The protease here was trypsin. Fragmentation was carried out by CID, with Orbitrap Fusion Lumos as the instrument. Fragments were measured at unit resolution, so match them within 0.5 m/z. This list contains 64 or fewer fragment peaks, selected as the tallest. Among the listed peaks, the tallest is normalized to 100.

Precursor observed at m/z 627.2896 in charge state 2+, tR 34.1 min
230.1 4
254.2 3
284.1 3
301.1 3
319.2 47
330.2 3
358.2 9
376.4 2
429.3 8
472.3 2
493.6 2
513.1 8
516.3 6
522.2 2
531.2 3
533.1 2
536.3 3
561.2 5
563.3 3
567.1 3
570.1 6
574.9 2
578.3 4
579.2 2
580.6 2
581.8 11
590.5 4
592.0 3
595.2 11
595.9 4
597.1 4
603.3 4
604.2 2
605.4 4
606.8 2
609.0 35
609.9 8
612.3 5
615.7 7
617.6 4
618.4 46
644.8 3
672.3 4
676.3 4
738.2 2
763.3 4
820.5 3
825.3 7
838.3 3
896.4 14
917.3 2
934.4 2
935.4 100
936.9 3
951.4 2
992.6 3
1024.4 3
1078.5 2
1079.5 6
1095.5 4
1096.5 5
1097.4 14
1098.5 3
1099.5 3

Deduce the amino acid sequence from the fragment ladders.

The 2+ precursor at m/z 627.2896 corresponds to a neutral mass of 1252.565 Da.

We read the y series from the C-terminus, starting from water plus a proton (19.018):
y? 319.2: +300.2 = possibly H + Y, or N + W
y? 578.3: +259.1 = possibly C(+57.02) + V, or M + Q
y? 825.3: +247.0 = possibly C(+57.02) + S
y? 896.4: +71.1 = A
MH+ - last y ion: 357.2 = Q with the terminal +229.16

b ions in order from the N-terminus, measured from a proton (1.007):
b1 358.2: +357.2 = Q with the terminal +229.16
b2 429.3: +71.1 = A
b3 516.3: +87.0 = S
b4 676.3: +160.0 = C(+57.02)
b5 763.3: +87.0 = S
b6 820.5: +57.2 = G
b7 935.4: +114.9 = D
b9 1079.5: +144.1 = possibly G + S
Last b ion to whole peptide (MH+, less water): 156.1 = R

Combined: [TMT6plex]-QASC[Carbamidomethyl]SGD{144.1}R. These steps give only the mass of each gap.

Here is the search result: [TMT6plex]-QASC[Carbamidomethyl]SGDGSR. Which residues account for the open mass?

GS weighs 144.053, for the gap of 144.1.
The whole peptide comes to 1252.567 Da, against 1252.565 measured.

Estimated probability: 99%
Peak assignments: 319.2: y3 | 330.2: a1 | 358.2: b1 | 429.3: b2 | 516.3: b3 | 561.2: y6-NH3 | 578.3: y6 | 579.2: y6 M+1 | 618.4: p-H2O²⁺ | 676.3: b4 | 763.3: b5 | 820.5: b6 | 825.3: y8 | 896.4: y9 | 917.3: b7-H2O | 935.4: b7 | 1079.5: b9